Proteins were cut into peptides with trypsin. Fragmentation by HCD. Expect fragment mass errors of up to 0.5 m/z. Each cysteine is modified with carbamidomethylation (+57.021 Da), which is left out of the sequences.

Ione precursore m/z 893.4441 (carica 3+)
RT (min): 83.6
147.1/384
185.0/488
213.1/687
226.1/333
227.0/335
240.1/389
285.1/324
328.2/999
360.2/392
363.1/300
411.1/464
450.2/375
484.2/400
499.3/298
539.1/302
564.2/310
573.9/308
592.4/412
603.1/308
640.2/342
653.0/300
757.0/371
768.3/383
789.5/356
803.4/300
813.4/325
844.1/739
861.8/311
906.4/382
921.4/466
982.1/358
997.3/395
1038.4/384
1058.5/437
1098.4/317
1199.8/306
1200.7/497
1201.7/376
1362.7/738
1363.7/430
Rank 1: DPDFQILEDGSVYTTHAILLSSEK (almost certain, 99%)
Calculated mass: 2677.3123 Da
Error: -0.7 ppm
Bonds covered: 13 of 23
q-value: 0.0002
Observed mass: 2677.310 Da
Residues whose order the peaks leave open: D1-P2, F4-Q5, L7-D9, G10-V12, H16-A17, S22-E23
Ions assigned: 147.1 = y1; 363.1 = y3; 450.2 = y4; 789.5 = y7; 499.3 = y9++; 1199.8 = y11; 1362.7 = y12; 803.4 = y15++; 982.1 = y18++; 1038.4 = y19++; 213.1 = b2; 328.2 = b3; 603.1 = b5; 1058.5 = b19++; 185.0 = a2; 1363.7 = y12 13C